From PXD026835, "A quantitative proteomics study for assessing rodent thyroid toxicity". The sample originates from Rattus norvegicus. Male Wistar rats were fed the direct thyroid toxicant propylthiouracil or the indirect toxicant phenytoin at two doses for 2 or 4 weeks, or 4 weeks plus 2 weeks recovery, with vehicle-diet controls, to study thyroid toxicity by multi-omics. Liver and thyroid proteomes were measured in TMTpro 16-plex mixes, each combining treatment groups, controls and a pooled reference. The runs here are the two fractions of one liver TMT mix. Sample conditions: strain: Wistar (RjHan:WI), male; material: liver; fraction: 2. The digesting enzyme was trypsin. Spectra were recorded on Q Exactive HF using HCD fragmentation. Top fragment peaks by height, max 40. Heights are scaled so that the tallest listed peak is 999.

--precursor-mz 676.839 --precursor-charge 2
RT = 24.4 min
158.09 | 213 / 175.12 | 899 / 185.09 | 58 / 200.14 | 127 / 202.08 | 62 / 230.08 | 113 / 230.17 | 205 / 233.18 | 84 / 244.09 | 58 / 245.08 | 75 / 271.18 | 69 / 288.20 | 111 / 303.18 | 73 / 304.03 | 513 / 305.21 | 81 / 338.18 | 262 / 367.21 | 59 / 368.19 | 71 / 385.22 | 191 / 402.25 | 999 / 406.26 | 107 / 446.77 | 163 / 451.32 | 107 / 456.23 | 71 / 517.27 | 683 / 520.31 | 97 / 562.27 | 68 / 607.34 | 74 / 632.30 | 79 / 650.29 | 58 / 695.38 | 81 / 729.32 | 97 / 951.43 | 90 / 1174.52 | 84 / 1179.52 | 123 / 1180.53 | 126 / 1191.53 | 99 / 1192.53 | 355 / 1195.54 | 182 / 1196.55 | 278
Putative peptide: [TMTpro]-TNSNDDNIR
Probability: 99%
Modifications: a TMTpro tag on the N-terminus | Formula: C47[13C]7H90N16[15N]2O22 | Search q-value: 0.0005 | Protein: THO complex subunit 5 homolog (Thoc5, Q68FX7) | Species: Rattus norvegicus | Neutral mass: 1351.663 Da | Order not shown by the fragments: none
Identified fragments:
* 175.12 = y1+ +R
* 288.20 = y2+ +I
* 402.25 = y3+ +N
* 517.27 = y4+ +D
* 632.30 = y5+ +D
* 406.26 = b1+ +[TMTpro]-T
* 520.31 = b2+ +N
* 607.34 = b3+ +S
* 951.43 = b6+ +NDD
* 158.09 = y1-NH3+
* 271.18 = y2-NH3+
* 385.22 = y3-NH3+
* 729.32 = y6-NH3+
* 202.08 = internal NS
* 230.08 = internal ND
* 305.21 = whole tag